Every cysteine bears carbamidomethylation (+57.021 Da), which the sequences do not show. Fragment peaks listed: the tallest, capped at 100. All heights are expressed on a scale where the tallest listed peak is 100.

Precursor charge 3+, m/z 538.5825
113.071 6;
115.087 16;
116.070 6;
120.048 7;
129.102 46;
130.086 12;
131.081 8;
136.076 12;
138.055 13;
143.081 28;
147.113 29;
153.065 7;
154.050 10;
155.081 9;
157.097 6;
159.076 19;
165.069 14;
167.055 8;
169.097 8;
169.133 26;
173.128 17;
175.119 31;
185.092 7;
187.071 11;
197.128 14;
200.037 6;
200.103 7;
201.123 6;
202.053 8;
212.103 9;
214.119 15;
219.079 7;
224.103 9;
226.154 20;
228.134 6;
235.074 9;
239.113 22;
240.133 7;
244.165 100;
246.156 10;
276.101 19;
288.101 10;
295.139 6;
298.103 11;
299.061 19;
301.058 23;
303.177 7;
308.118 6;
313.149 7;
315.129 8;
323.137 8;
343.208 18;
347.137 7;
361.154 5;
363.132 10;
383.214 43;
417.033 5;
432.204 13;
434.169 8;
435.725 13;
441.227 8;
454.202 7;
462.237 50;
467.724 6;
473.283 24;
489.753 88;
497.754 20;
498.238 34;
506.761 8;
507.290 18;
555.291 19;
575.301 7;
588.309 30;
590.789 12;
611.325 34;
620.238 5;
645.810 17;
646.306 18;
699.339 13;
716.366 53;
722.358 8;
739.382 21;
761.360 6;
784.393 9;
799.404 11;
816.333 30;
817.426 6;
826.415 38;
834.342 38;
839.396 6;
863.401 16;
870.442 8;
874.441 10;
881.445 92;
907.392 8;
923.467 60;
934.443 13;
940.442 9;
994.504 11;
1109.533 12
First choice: ASM[Oxidation]QADAPSQLDHAR, probability 99%
Modified residues: oxidation on M3 | Chemical formula: C64H104N22O25S | Theoretical neutral mass: 1612.7264 Da | Precursor mass error: -0.4 ppm | Share of listed intensity explained: 29% | Bond coverage: 12 of 14 | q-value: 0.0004
Peak labels: 923.47 y8 | 462.24 y8++ | 383.21 y3 | 826.42 y7 | 611.33 y5 | 498.24 y4 | 175.12 y1 | 739.38 y6 | 497.75 y9++ | 159.08 b2 | 646.31 y12-NH3++ | 645.81 y12-H2O++ | 1109.53 y10 | 590.79 y11++ | 994.50 y9 | 246.16 y2 | 363.13 internal SM[Oxidation]Q | 288.10 b3-H2O | 315.13 internal QAD | 434.17 b4 | 131.08 a2 | 722.36 y6-NH3 | 313.15 internal PSQ | 347.14 internal M[Oxidation]QA | 295.14 internal PSQ-H2O | 620.24 b6

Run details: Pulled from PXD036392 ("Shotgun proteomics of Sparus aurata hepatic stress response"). The sample comes from Sparus aurata. The sample: material: liver; trial: net handling; time: 45 days. The proteins had been digested by trypsin. Acquisition was done on Q Exactive.